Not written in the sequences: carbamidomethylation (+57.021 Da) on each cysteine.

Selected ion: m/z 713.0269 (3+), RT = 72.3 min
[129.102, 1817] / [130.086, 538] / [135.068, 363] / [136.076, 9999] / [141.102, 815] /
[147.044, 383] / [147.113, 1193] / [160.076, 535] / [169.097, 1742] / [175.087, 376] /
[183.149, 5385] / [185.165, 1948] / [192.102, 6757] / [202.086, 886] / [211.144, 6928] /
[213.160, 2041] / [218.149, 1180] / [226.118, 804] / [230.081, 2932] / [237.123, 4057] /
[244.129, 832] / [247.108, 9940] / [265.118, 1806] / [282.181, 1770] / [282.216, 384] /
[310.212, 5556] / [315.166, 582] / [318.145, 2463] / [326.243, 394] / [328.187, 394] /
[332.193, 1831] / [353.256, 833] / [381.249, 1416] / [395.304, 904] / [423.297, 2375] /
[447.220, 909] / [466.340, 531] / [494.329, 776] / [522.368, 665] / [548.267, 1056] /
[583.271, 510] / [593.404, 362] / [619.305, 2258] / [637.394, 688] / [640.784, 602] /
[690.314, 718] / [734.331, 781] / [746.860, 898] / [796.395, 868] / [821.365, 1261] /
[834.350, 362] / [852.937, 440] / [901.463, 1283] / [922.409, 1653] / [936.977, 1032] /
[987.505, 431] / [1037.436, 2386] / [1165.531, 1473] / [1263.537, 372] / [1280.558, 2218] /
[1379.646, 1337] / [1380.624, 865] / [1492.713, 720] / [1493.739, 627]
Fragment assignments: y1 +K 147.113 | y2 +A 218.149 | y3 +N 332.193 | y4 +D 447.220 | y5 +T 548.267 | y6 +A 619.305 | y7 +D 734.331 | y8 +S 821.365 | y9 +T 922.409 | y10 +D 1037.436 | y11 +K 1165.531 | y11²⁺ 583.271 | y12 +D 1280.558 | y12²⁺ 640.784 | y13²⁺ +V 690.314 | y14 +L 1492.713 | y14²⁺ 746.860 | y15²⁺ +V 796.395 | y16²⁺ +L 852.937 | y17²⁺ +P 901.463 | y18²⁺ +A 936.977 | y19²⁺ +T 987.505 | b2 +YT 265.118 | y1-H2O 129.102 | y1-NH3 130.086 | y3-NH3 315.166 | y12-NH3 1263.537 | b2-H2O 247.108 | b3-H2O 318.145 | a2 237.123 | int. AP-CO 141.102 | int. AP 169.097 | int. PL-CO 183.149 | int. LV-CO 185.165 | int. PL 211.144 | int. LV 213.160 | int. DK 244.129 | int. APL 282.181 | int. PLV 310.212 | int. LVL 326.243 | int. LVD 328.187 | int. APLV 381.249 | int. PLVL 423.297 | int. PLVLV 522.368 | int. PLVLVD 637.394 | immonium Y 136.076
Candidates, best first:
  YTAPLVLVDKDTSDATDNAK, probability 0.99
Mods: none
Calculated monoisotopic mass: 2136.0586 Da
Mass error: +0.1 ppm
Matched intensity: 82%
Cleavages seen: 19 of 19
Neutral mass: 2136.059 Da
Order taken from the database: none

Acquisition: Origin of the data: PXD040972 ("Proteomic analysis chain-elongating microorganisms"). Experimental condition: organism: Clostridium kluyveri-dominated enrichment culture; material: cell pellet; medium: mineral medium. Digest: trypsin. Instrument used: Q Exactive. Fragmentation used: HCD.